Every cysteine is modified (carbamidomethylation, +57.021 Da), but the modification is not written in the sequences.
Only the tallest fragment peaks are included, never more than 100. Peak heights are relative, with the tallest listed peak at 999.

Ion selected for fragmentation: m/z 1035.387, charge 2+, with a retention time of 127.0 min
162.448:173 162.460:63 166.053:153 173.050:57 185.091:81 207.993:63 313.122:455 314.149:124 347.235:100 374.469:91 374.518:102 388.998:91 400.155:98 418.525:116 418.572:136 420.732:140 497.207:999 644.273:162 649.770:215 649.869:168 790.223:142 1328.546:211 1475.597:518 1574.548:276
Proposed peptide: DELDDERS[+79.9663]QEEFPSFM[+15.9949] [90%]
Modifications: phosphorylation on S8 and oxidation on M16
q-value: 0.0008
Neutral mass: 2068.759 Da
Residues the ladder does not order: D1-E11
Peak labels: {"166.053": "y1", "185.091": "int(PS)", "313.122": "y2", "400.155": "y3", "497.207": "y4", "644.273": "y5", "1475.597": "b12-98"}

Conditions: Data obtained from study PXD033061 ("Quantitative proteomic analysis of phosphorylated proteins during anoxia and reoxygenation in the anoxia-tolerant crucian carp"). Biological source: Carassius carassius. Brain tissue lysed, acetone-precipitated, reduced, alkylated and trypsin-digested; phosphopeptides enriched on TiO2; nano-LC C18 50 cm, 180 min gradient; Q Exactive data-dependent top-10 HCD, label-free quantitation. Sample details: material: brain; extract: phosphopeptides (TiO2 enrichment). Proteins were proteolysed with trypsin. Mass spectrometer used: Q Exactive.